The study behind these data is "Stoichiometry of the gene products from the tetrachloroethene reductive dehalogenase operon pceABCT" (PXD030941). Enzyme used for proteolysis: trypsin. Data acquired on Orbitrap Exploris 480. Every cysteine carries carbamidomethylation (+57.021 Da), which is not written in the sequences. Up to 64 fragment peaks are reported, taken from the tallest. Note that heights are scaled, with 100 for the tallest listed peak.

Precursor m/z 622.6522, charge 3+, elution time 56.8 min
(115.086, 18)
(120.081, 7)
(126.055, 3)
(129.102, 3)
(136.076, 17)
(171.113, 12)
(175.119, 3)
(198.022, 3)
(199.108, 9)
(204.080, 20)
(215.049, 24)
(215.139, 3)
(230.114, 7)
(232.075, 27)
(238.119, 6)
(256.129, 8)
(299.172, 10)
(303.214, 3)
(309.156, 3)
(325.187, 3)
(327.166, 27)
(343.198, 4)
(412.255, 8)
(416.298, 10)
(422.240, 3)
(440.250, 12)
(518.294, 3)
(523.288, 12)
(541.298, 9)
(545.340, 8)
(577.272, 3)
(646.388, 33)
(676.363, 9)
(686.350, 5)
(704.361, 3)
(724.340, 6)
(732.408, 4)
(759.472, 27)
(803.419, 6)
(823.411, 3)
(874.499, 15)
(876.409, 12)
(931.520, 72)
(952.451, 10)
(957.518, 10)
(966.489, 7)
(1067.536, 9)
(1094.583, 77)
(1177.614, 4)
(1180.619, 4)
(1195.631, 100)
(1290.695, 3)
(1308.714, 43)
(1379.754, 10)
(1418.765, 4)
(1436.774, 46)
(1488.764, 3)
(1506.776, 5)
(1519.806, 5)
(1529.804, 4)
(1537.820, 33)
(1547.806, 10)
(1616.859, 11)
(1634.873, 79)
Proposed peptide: ACPTGALTYGDITELRK (prob. 0.99)
Mass error: -0.3 ppm | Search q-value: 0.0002 | Residues the ladder does not order: A1-C2, R16-K17
Fragment annotation:
303.214: y2+
416.298: y3+
545.340: y4+
646.388: y5+
759.472: y6+
874.499: y7+
931.520: y8+
1094.583: y9+
1195.631: y10+
1308.714: y11+
1379.754: y12+
1436.774: y13+
1537.820: y14+
1634.873: y15+
232.075: b2+
129.102: y1-H2O+
1177.614: y10-H2O+
1290.695: y11-H2O+
1418.765: y13-H2O+
1519.806: y14-H2O+
1616.859: y15-H2O+
204.080: a2+
171.113: internal-PT-CO
199.108: internal-PT
215.139: internal-LT
230.114: internal-TGA
238.119: internal-PTG-H2O
256.129: internal-PTG
327.166: internal-PTGA
343.198: internal-TGAL
440.250: internal-PTGAL
541.298: internal-PTGALT
136.076: immonium Y